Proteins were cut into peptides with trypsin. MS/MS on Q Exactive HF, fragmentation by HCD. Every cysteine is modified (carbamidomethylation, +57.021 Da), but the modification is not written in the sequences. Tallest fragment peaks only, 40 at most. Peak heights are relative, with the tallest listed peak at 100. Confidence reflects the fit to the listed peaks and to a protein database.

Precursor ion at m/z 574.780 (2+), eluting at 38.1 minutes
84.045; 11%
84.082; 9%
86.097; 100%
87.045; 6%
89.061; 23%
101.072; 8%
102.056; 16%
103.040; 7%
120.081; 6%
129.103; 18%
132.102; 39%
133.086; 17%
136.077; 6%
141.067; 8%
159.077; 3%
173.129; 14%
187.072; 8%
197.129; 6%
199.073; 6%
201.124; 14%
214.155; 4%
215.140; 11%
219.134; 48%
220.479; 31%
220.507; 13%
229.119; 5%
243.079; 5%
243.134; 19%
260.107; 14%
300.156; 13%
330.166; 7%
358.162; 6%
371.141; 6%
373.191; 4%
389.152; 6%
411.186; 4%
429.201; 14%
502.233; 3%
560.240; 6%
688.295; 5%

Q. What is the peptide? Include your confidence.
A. ADLEMQIESL, high

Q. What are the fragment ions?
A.
imm L/I: 86.097
y2: 219.134
y1: 132.102
int. LE: 243.134
imm E: 102.056
b4: 429.201
int. MQ: 260.107
y2-H2O: 201.124
b3: 300.156
imm E-H2O: 84.045
int. LE-CO: 215.140
imm Q: 101.072
b2: 187.072
y3-H2O: 330.166
b5: 560.240
int. EMQ-H2O: 371.141
int. DLE: 358.162
int. EMQ: 389.152
b6: 688.295
int. DL: 229.119
b4-H2O: 411.186
int. MQI: 373.191
a2: 159.077
int. LEMQ: 502.233

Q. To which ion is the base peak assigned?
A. The peak at m/z 86.097 comes from imm L/I, that is, the immonium ion of leucine or isoleucine.

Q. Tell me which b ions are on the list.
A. b2, b3, b4, b5 and b6.

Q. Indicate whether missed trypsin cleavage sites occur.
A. The peptide contains none.